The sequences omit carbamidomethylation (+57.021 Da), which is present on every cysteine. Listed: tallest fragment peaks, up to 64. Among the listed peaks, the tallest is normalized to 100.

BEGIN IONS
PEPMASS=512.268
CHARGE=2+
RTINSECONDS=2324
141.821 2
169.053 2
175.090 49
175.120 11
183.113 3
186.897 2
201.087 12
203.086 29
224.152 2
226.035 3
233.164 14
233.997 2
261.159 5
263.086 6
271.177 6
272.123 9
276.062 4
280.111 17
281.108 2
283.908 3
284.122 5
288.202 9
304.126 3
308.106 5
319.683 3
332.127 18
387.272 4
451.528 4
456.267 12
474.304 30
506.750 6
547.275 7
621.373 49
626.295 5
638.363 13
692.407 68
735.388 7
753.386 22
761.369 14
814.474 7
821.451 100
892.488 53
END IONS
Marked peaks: y1 +R 175.120; y2 +L 288.202; y3 +V 387.272; y4 +S 474.304; y5 +F 621.373; y6 +A 692.407; y7 +E 821.451; y8 +A 892.488; b2 +MA 203.086; b3 +E 332.127; y2-NH3 271.177; a2 175.090; internal-AE 201.087; internal-AEA 272.123
Candidate: MAEAFSVLR (confidence 99%)
Chemical formula: C45H74N12O13S
Calculated monoisotopic mass: 1022.5219 Da
Explained intensity: 71%
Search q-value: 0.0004
Residues whose order the peaks leave open: none

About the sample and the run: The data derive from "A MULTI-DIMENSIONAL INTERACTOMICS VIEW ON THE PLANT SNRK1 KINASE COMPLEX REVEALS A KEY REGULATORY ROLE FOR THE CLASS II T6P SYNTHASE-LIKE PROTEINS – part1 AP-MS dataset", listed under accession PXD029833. Sample organism: Arabidopsis thaliana. Protease for the digest: trypsin.